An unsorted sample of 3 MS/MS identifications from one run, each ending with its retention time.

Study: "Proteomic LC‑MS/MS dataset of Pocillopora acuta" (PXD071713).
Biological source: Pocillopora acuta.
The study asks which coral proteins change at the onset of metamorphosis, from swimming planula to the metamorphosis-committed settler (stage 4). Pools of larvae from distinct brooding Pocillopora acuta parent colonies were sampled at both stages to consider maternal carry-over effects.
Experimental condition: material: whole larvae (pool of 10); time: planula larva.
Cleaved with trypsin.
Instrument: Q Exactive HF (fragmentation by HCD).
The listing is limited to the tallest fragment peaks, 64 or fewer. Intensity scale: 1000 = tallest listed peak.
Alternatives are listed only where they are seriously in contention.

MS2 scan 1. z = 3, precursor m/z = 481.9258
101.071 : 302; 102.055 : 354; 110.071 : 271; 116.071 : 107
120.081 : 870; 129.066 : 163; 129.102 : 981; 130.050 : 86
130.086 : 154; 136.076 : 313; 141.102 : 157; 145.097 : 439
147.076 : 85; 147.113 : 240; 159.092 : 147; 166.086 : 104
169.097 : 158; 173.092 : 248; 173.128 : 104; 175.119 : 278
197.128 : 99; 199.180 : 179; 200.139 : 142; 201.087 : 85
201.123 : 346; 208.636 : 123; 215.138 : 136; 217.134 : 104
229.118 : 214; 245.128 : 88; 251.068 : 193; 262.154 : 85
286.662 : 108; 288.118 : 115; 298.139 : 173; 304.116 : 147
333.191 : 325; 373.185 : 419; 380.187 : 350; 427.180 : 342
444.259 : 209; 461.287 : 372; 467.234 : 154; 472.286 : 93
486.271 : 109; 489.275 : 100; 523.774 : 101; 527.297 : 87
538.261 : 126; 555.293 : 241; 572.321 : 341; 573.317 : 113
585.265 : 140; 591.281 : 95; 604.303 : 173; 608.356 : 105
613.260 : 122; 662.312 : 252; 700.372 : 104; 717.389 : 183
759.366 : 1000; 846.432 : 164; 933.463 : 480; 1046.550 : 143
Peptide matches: {"KAPFQLPAEEWK": "confident, 99%"}
Ion assignments: 147.113 [y1], 333.191 [y2], 591.281 [y4], 662.312 [y5], 759.366 [y6], 380.187 [y6^2], 200.139 [b2], 444.259 [b4], 572.321 [b5], 286.662 [b5^2], 129.102 [y1-H2O], 130.086 [y1-NH3], 555.293 [b5-NH3], 298.139 [PAE internal], 373.185 [PFQ internal], 427.180 [PAEE internal], 486.271 [PFQL internal], 613.260 [PAEEW internal], 101.071 [imm Q], 102.055 [imm E], 120.081 [imm F], 159.092 [imm W]
tR = 32.7 min

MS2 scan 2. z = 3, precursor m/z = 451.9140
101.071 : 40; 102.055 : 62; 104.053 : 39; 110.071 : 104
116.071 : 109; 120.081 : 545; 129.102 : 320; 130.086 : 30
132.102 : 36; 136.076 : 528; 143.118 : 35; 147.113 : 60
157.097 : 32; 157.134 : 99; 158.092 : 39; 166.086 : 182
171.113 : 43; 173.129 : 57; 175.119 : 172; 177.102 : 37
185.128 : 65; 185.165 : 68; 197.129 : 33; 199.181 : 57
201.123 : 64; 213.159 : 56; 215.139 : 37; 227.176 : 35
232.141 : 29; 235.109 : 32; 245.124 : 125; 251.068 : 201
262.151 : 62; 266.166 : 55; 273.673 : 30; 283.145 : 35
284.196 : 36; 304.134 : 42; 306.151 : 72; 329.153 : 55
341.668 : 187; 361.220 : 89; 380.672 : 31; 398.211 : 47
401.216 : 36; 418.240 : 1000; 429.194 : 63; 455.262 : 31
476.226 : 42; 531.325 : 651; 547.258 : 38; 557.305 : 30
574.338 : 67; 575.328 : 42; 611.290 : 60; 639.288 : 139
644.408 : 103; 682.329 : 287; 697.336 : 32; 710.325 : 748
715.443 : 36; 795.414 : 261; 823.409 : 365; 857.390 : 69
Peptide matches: {"GRDFYAILGVSR": "confident, 99%"}
Ion assignments: 175.119 [y1], 262.151 [y2], 361.220 [y3], 418.240 [y4], 531.325 [y5], 266.166 [y5^2], 644.408 [y6], 715.443 [y7], 329.153 [b3], 476.226 [b4], 639.288 [b5], 710.325 [b6], 823.409 [b7], 158.092 [y1-NH3], 245.124 [y2-NH3], 401.216 [y4-NH3], 611.290 [a5], 682.329 [a6], 795.414 [a7], 129.102 [GV-CO internal], 143.118 [LG-CO internal], 157.097 [GV internal], 157.134 [AI-CO internal], 171.113 [LG internal], 185.128 [AI internal], 199.181 [IL-CO internal], 227.176 [IL internal], 235.109 [YA internal], 284.196 [ILG internal], 120.081 [imm F], 136.076 [imm Y]
tR = 34.7 min

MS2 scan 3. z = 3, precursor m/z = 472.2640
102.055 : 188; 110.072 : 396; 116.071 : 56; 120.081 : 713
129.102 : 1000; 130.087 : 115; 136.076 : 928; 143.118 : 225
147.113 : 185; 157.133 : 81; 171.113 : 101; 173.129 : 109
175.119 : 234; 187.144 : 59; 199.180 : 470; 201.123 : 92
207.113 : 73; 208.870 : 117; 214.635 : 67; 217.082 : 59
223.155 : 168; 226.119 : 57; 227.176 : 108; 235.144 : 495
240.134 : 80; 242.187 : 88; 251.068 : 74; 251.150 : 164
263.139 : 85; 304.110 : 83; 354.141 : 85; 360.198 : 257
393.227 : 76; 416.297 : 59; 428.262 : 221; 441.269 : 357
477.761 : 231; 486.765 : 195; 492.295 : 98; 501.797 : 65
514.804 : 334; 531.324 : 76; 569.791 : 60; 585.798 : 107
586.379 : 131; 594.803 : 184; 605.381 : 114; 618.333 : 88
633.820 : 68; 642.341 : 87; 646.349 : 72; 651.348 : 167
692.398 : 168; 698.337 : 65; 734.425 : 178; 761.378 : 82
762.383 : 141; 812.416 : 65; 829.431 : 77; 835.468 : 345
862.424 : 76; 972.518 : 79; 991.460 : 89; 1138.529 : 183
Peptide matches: {"ILSEHTEIVFAR": "confident, 99%"}
Ion assignments: 175.119 [y1], 393.227 [y3], 492.295 [y4], 605.381 [y5], 734.425 [y6], 835.468 [y7], 972.518 [y8], 486.765 [y8^2], 594.803 [y10^2], 651.348 [y11^2], 227.176 [b2], 477.761 [y8-H2O^2], 585.798 [y10-H2O^2], 642.341 [y11-H2O^2], 199.180 [a2], 354.141 [SEH internal], 102.055 [imm E], 110.072 [imm H], 120.081 [imm F]
tR = 28.6 min